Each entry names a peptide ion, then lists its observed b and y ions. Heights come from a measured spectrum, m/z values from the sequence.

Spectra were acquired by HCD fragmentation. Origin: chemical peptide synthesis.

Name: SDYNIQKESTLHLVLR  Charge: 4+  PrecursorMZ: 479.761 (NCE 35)
175.1190; 40 <y1>
203.0663; 52 <b2>
288.2030; 21 <y2>
319.2108; 77 <y5^2>
366.1296; 5 <b3>
375.7529; 11 <y6^2>
387.2714; 60 <y3>
399.2434; 4 <y10^3>
426.2767; 6 <y7^2>
441.9296; 3 <y11^3>
469.7927; 23 <y8^2>
479.6243; 13 <y12^3>
480.1725; 6 <b4>
500.3555; 100 <y4>
517.6386; 22 <y13^3>
534.3140; 19 <y9^2>
571.9930; 26 <y14^3>
593.2566; 2 <b5>
598.3615; 46 <y10^2>
610.3354; 12 <y15^3>
637.4144; 54 <y5>
662.3908; 15 <y11^2>
718.9328; 11 <y12^2>
750.4985; 12 <y6>
775.9543; 7 <y13^2>
851.5461; 8 <y7>
938.5782; 20 <y8>
1067.6207; 20 <y9>
1195.7157; 7 <y10>
1323.7743; 1 <y11>

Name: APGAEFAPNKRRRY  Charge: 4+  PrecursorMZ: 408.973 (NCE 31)
169.0972; 8 <b2>
182.0812; 19 <y1>
226.1186; 12 <b3>
330.5299; 10 <y7^3>
338.1823; 3 <y2>
354.2090; 4 <y8^3>
403.2318; 16 <y9^3>
426.1983; 1 <b5>
446.2459; 18 <y10^3>
446.7648; 2 <y6^2>
469.9250; 28 <y11^3>
488.9321; 100 <y12^3>
495.2912; 51 <y7^2>
521.2831; 21 <y13^3>
530.8098; 33 <y8^2>
573.2667; 2 <b6>
604.3440; 58 <y9^2>
648.3520; 2 <b12^2>
668.8653; 39 <y10^2>
704.3839; 7 <y11^2>
732.8946; 26 <y12^2>

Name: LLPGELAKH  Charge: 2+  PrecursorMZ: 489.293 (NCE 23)
156.0768; 4 <y1>
227.1754; 11 <b2>
376.2085; 100 <y7^2>
432.7505; 2 <y8^2>
751.4097; 19 <y7>

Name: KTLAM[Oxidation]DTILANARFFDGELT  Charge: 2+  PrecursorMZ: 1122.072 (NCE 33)
120.0655; 8 <y1>
230.1499; 37 <b2>
233.1496; 18 <y2>
343.2340; 30 <b3>
414.2711; 47 <b4>
561.3065; 17 <b5>
676.3334; 45 <b6>
708.3874; 10 <b13^2>
777.3811; 22 <b7>
855.4558; 11 <b15^2>
890.4652; 32 <b8>
912.9693; 84 <b16^2>
984.4785; 26 <y8>
1003.5493; 18 <b9>
1006.0013; 53 <b18^2>
1055.5156; 29 <y9>
1062.5433; 26 <b19^2>
1074.5863; 14 <b10>
1169.5586; 54 <y10>
1240.5957; 100 <y11>
1353.6797; 95 <y12>
1466.7638; 29 <y13>
1567.8115; 18 <y14>

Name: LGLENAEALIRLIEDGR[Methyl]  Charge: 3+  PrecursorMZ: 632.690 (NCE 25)
171.1128; 11 <b2>
246.1561; 11 <y2>
284.1969; 13 <b3>
361.1830; 3 <y3>
413.2395; 10 <b4>
436.7511; 6 <y7^2>
490.2256; 7 <y4>
493.2931; 8 <y8^2>
527.2824; 3 <b5>
549.8351; 10 <y9^2>
585.3537; 25 <y10^2>
590.8379; 4 <b11^2>
598.3195; 4 <b6>
603.3097; 2 <y5>
647.3799; 5 <b12^2>
649.8750; 61 <y11^2>
685.3936; 42 <y12^2>
703.9219; 1 <b13^2>
716.3937; 3 <y6>
742.4150; 100 <y13^2>
768.4432; 1 <b14^2>
806.9363; 98 <y14^2>
825.9567; 2 <b15^2>
854.4674; 1 <b16^2>
863.4783; 24 <y15^2>
891.9891; 72 <y16^2>

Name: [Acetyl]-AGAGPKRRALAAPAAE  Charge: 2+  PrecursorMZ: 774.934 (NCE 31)
148.0604; 7 <y1>
171.0764; 16 <b2>
219.0975; 15 <y2>
242.1135; 16 <b3>
290.1347; 7 <y3>
299.1350; 9 <b4>
387.1874; 100 <y4>
418.7461; 5 <b8^2>
454.2647; 5 <b9^2>
458.2245; 18 <y5>
510.8067; 10 <b10^2>
513.2961; 3 <y10^2>
546.3253; 26 <b11^2>
581.8438; 53 <b12^2>
625.8701; 8 <y12^2>
630.3702; 9 <b13^2>
642.3457; 2 <y7>
654.3807; 10 <y13^2>
665.8887; 26 <b14^2>
680.3839; 14 <b7>
689.8993; 7 <y14^2>
701.4073; 72 <b15^2>
718.4100; 9 <y15^2>
836.4849; 7 <b8>
869.4839; 10 <y9>
907.5220; 3 <b9>
1025.5851; 3 <y10>
1162.6803; 3 <b12>

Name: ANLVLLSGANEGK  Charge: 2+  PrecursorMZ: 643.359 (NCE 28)
186.0873; 49 <b2>
204.1343; 5 <y2>
299.1714; 74 <b3>
333.1768; 3 <y3>
398.2398; 26 <b4>
447.2198; 7 <y4>
511.3239; 13 <b5>
518.2569; 4 <y5>
575.2784; 29 <y6>
624.4079; 5 <b6>
662.3104; 61 <y7>
711.4399; 2 <b7>
775.3945; 61 <y8>
888.4785; 100 <y9>
987.5469; 35 <y10>
1100.6310; 8 <y11>

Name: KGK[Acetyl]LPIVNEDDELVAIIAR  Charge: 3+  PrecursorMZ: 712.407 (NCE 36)
175.1190; 34 <y1>
246.1561; 17 <y2>
356.2292; 4 <b3>
359.2401; 24 <y3>
469.3133; 57 <b4>
472.3242; 44 <y4>
511.3057; 6 <b9^2>
543.3613; 100 <y5>
566.3661; 6 <b5>
642.4297; 94 <y6>
679.4501; 53 <b6>
755.5138; 40 <y7>
778.5186; 49 <b7>
884.5564; 7 <y8>
892.5615; 8 <b8>
999.5833; 16 <y9>
1021.6041; 5 <b9>
1114.6102; 22 <y10>
1136.6310; 6 <b10>
1251.6580; 8 <b11>
1357.6958; 7 <y12>
1380.7006; 25 <b12>

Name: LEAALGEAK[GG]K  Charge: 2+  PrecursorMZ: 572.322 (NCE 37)
147.1128; 6 <y1>
243.1339; 100 <b2>
314.1711; 61 <b3>
380.2216; 2 <y6^2>
385.2082; 16 <b4>
389.2507; 46 <y2>
460.2878; 38 <y3>
589.3304; 17 <y4>
646.3519; 97 <y5>
684.3563; 8 <b7>
755.3934; 8 <b8>
759.4359; 46 <y6>
830.4730; 30 <y7>
901.5101; 52 <y8>
1030.5527; 7 <y9>

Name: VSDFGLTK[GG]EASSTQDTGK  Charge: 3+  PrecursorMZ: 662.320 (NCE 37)
147.1128; 26 <y1>
187.1077; 47 <b2>
204.1343; 43 <y2>
302.1347; 34 <b3>
305.1819; 94 <y3>
420.2089; 60 <y4>
512.2331; 6 <y10^2>
548.2675; 36 <y5>
619.3086; 4 <b6>
633.3021; 11 <y11^2>
649.3151; 48 <y6>
683.8259; 9 <y12^2>
720.3563; 4 <b7>
736.3472; 64 <y7>
823.3792; 100 <y8>
894.4163; 90 <y9>
1023.4589; 84 <y10>
1265.5968; 25 <y11>
1366.6445; 21 <y12>

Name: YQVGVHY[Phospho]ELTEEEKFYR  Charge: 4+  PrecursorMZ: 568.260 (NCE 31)
175.1190; 9 <y1>
292.1292; 34 <b2>
307.1765; 7 <y4^2>
338.1823; 6 <y2>
371.6978; 7 <y5^2>
436.2191; 4 <y6^2>
485.2507; 23 <y3>
500.7404; 4 <y7^2>
551.2642; 11 <y8^2>
575.2503; 30 <y12^3>
607.8062; 6 <y9^2>
608.2731; 7 <y13^3>
613.3456; 11 <y4>
627.2803; 47 <y14^3>
660.3030; 100 <y15^3>
672.3275; 5 <y10^2>
742.3882; 12 <y5>
793.8423; 11 <y11^2>
862.3718; 15 <y12^2>
871.4308; 12 <y6>
940.4167; 4 <y14^2>
1000.4734; 8 <y7>
1101.5211; 5 <y8>

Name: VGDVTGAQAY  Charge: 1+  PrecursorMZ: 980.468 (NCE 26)
182.0812; 6 <y1>
272.1241; 12 <b3>
371.1925; 8 <b4>
381.1768; 18 <y3>
452.2140; 6 <y4>
472.2402; 18 <b5>
509.2354; 13 <y5>
529.2617; 15 <b6>
600.2988; 72 <b7>
610.2831; 43 <y6>
709.3515; 6 <y7>
728.3574; 86 <b8>
799.3945; 100 <b9>
824.3785; 2 <y8>
881.4000; 3 <y9>